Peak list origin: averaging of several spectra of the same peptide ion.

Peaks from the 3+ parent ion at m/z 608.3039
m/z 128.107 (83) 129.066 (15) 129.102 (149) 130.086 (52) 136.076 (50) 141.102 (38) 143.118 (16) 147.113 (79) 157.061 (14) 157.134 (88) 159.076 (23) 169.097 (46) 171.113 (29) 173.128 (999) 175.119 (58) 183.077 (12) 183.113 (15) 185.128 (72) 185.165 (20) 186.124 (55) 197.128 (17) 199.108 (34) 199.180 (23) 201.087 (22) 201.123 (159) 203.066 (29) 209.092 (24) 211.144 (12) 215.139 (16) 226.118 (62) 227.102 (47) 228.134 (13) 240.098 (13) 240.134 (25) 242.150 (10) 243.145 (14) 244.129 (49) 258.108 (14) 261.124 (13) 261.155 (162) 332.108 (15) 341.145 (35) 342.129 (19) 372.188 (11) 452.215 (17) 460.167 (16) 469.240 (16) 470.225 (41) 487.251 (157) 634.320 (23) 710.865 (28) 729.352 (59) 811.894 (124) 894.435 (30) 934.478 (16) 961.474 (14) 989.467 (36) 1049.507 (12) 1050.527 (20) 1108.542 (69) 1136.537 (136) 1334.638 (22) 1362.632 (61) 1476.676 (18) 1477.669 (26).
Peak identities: {"129.102": "y1-H2O", "130.086": "y1-NH3", "136.076": "imm. Y", "147.113": "y1", "173.128": "a2", "183.113": "b2-H2O", "199.108": "internal PE-CO", "201.123": "b2", "203.066": "internal SD", "209.092": "internal PE-H2O", "227.102": "internal PE", "240.098": "internal EQ-H2O", "242.150": "internal QL", "243.145": "y2-H2O", "244.129": "y4^2", "258.108": "internal EQ", "261.124": "internal PY", "261.155": "y2", "332.108": "internal SDE", "341.145": "internal PEN", "372.188": "y3-H2O", "460.167": "internal SDEQ", "469.240": "y4-H2O", "470.225": "y4-NH3", "487.251": "y4", "634.320": "y5", "710.865": "y11^2", "811.894": "y13^2", "894.435": "y7", "1050.527": "y8"}
Best match: SISDEQLRPYFPENK, probability 99%
Molecular formula: C81H123N21O27 | Theoretical neutral mass: 1821.8897 Da | Matched intensity: 66% | Cleavages seen: 8 of 14 | Protein match: Oligopeptidase A (prlC, P27298) | Residues: 347-361 | Taxon: Escherichia coli

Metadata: Taxonomy: Escherichia coli. MS/MS fragmentation: HCD.